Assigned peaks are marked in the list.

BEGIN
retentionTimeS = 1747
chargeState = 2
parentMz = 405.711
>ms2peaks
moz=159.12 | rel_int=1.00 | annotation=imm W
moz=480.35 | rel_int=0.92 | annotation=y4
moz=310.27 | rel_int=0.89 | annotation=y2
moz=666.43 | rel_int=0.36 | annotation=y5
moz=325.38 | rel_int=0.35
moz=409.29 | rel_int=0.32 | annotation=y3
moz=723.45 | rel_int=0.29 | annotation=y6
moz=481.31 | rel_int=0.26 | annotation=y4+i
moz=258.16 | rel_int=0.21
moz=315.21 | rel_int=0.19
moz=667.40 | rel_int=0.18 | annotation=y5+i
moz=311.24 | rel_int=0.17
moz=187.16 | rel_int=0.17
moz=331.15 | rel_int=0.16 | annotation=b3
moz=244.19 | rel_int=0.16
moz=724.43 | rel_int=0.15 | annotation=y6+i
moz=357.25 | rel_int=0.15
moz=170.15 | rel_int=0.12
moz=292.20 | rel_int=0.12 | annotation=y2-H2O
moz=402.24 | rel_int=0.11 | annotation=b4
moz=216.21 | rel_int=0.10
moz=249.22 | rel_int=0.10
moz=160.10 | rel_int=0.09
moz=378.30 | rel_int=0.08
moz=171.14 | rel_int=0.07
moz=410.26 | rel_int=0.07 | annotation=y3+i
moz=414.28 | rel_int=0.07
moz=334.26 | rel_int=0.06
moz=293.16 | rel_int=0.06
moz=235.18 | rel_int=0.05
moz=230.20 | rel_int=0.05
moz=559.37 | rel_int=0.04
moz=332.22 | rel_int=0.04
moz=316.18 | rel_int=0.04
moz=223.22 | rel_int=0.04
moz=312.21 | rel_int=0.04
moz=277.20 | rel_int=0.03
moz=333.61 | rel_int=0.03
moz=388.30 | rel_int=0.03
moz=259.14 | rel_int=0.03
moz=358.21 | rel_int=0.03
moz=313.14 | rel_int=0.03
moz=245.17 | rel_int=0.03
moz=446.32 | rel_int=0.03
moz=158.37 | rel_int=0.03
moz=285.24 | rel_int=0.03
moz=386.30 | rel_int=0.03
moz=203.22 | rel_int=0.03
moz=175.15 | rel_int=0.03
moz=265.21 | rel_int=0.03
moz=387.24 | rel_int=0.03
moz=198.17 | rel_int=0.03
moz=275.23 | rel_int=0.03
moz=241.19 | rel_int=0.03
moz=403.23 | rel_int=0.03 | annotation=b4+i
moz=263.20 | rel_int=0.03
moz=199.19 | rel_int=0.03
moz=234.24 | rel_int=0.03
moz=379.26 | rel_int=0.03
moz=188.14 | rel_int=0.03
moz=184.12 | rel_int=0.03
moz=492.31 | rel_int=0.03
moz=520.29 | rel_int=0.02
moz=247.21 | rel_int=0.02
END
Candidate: SGWAVYK (prob. 0.99)
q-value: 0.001 | Observed mass: 809.407 Da

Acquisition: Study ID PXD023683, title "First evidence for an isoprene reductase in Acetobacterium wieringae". Sample details: organism: enrichment culture (Acetobacterium wieringae and Comamonas sp.); material: cells; medium: H2/bicarbonate minimal medium; treatment: no isoprene; time: 10 days. Peptides were produced with trypsin as the protease. Spectra were acquired by HCD fragmentation; the instrument was Orbitrap Fusion Lumos. Fragment tolerance: 0.5 m/z.